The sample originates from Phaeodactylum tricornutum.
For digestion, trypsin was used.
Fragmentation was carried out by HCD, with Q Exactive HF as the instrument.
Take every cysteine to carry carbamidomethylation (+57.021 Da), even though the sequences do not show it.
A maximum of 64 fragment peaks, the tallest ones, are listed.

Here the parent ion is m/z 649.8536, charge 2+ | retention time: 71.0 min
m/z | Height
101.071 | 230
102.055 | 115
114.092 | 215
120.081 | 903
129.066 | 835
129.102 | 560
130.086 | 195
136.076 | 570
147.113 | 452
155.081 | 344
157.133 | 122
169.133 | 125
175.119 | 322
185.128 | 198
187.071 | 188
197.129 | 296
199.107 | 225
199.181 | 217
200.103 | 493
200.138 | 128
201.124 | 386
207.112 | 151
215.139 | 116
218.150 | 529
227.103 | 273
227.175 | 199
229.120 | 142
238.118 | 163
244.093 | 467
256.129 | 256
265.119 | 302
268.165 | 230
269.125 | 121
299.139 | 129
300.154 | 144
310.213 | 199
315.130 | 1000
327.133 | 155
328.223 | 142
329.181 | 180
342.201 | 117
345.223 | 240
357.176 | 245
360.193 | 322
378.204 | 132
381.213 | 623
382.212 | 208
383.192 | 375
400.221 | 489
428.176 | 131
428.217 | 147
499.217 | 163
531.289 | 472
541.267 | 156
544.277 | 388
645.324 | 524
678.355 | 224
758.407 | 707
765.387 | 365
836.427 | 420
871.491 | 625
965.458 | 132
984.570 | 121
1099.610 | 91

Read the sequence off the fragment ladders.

The precursor at m/z 649.8536 with charge 2+ has a neutral mass of 1297.693 Da.

The y ions, taken from the C-terminus, build up from water plus a proton (19.018):
y1 147.113: +128.095 = K
y2 218.150: +71.037 = A
y3 381.213: +163.063 = Y
y4 544.277: +163.064 = Y
y5 645.324: +101.047 = T
y6 758.407: +113.083 = L/I
y7 871.491: +113.084 = L/I
y8 984.570: +113.079 = L/I
y9 1099.610: +115.040 = D
From the last y ion to the whole peptide (MH+): 199.09 = possibly A + Q (order not shown)

b ladder, starting at 1.007 for a proton, read from the N-terminus:
b ion 129.066: +128.059 = possibly Q, or A + G (order not shown)
b ion 200.103: +71.037 = A
b ion 315.130: +115.027 = D
b ion 428.217: +113.087 = L/I

Together the steps give <128.059>ADLLLTYYAK, with each open stretch written as its mass. I and L are not distinguished.

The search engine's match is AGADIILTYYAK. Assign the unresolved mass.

128.059: AG, 128.059 by calculation
Its calculated mass is 1297.692 Da, and the precursor gives 1297.693.

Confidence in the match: high, 99%
Identified fragments:
- 101.071: a2
- 129.066: b2
- 129.102: y1-H2O
- 130.086: y1-NH3
- 136.076: imm(Y)
- 147.113: y1
- 187.071: int. AD
- 197.129: int. LT-H2O
- 199.181: int. II-CO
- 200.103: b3
- 200.138: y2-H2O
- 201.124: y2-NH3
- 215.139: int. LT
- 218.150: y2
- 227.175: int. II
- 229.120: int. DI
- 244.093: int. GAD
- 265.119: int. TY
- 299.139: int. YY-CO
- 300.154: int. ADI
- 310.213: int. ILT-H2O
- 315.130: b4
- 327.133: int. YY
- 328.223: int. ILT
- 342.201: int. DII
- 357.176: int. GADI
- 360.193: int. LTY-H2O
- 378.204: int. LTY
- 381.213: y3
- 400.221: a5
- 428.217: b5
- 499.217: int. TYYA
- 541.267: int. LTYY
- 544.277: y4
- 645.324: y5
- 758.407: y6
- 871.491: y7
- 984.570: y8
- 1099.610: y9